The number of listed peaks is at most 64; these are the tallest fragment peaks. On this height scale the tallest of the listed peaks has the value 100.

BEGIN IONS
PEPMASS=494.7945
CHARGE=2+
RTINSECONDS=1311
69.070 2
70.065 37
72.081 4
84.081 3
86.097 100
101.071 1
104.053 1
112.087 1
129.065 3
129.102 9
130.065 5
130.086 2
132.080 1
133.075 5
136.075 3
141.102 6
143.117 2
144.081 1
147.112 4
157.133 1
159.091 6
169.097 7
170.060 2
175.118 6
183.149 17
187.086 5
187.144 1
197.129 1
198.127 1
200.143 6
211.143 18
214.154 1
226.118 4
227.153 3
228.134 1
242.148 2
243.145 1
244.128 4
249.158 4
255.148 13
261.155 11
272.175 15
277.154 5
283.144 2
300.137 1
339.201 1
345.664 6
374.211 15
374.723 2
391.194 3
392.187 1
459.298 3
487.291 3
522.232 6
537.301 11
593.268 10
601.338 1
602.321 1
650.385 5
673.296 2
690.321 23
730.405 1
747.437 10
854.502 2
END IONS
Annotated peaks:
86.097	L/I immonium
70.065	P immonium
211.143	int IP
183.149	int IP-CO
261.155	y2
537.301	y4
747.437	y6
129.102	y1-H2O
650.385	y5
277.154	int LY
249.158	int LY-CO
244.128	y2-NH3
147.112	y1
84.081	K-NH3 immonium
129.065	b2
487.291	int IPLY
136.075	Y immonium
130.086	y1-NH3
242.148	b3
214.154	a3
243.145	y2-H2O
101.071	a2
730.405	y6-NH3
228.134	int LN
339.201	b4
Interpretation: AGIPLYLNK 99%
Modifications: none; Theoretical neutral mass: 987.5753 Da; Mass error: -0.9 ppm; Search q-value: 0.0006; Observed mass: 987.574 Da
Apparently also in the isolation window: WLPAMSER (2+), giving y1 175.118, y3 391.194, y4 522.232, y5 593.268, y6 690.321

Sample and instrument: Proteins were cut into peptides with trypsin. The technique used to fragment the peptides was HCD.